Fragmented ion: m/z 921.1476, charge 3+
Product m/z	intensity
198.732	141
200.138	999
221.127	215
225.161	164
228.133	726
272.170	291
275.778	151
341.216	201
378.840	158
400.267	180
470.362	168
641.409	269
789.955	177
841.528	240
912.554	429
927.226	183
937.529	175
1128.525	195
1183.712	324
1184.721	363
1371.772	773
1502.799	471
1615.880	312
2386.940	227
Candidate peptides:
- QVITFDGDGNVLMGMGTLATVGALKPR 90%
PTMs: none; Chemical formula: C120H201N33O37S2; Calculated mass: 2760.4303 Da; Mass error: -3.4 ppm; Share of listed intensity explained: 77%; Bond coverage: 11 of 26; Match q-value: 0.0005; Protein: Sulfopyruvate decarboxylase, beta subunit (comE, A0A0K2G7V5); Observed mass: 2760.421 Da
Ions assigned: 200.138 (a2) | 228.133 (b2) | 272.170 (y2) | 341.216 (b3) | 400.267 (y3) | 641.409 (y6) | 841.528 (y8) | 912.554 (y9) | 1128.525 (b11-H2O) | 1183.712 (y12) | 1184.721 (y12 13C) | 1371.772 (y14) | 1502.799 (y15) | 1615.880 (y16)

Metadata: Source species: Nitrospira moscoviensis. The sample: run type: fraction series; strain: M-1; genome: NZ_CP011801.1; material: cells; medium: NOB mineral salts medium with nitrite; setting: membrane bioreactor, steady state; extract: soluble protein fraction, high pH reversed-phase fractionated; fraction: high pH fraction 1. Proteins were subjected to digestion with trypsin. These spectra were measured on Q Exactive.